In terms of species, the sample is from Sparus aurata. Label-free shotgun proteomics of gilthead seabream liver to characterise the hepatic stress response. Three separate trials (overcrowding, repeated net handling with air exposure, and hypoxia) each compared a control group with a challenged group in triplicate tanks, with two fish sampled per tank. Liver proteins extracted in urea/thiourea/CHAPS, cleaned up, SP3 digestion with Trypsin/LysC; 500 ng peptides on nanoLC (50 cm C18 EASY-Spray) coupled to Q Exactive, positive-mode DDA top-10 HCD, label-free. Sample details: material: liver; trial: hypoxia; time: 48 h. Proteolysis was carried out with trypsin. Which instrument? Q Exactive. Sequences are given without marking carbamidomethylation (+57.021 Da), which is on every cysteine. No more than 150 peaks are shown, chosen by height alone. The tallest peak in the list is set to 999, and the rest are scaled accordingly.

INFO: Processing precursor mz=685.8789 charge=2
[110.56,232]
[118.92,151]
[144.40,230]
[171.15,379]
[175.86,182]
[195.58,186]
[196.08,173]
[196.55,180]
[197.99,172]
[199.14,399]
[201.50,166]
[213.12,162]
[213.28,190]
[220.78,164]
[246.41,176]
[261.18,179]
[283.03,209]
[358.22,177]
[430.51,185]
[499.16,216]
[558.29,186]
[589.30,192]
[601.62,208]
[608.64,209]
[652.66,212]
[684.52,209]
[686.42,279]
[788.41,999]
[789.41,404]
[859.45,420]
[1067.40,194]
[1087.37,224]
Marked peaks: 788.41 [y(8)] | 859.45 [y(9)] | 789.41 [y(8) 13C] | 199.14 [b(2)] | 171.15 [a(2)]
Candidate peptides:
  VVVDVAPPSVSSSK (confidence 60%)
Observed mass: 1369.743 Da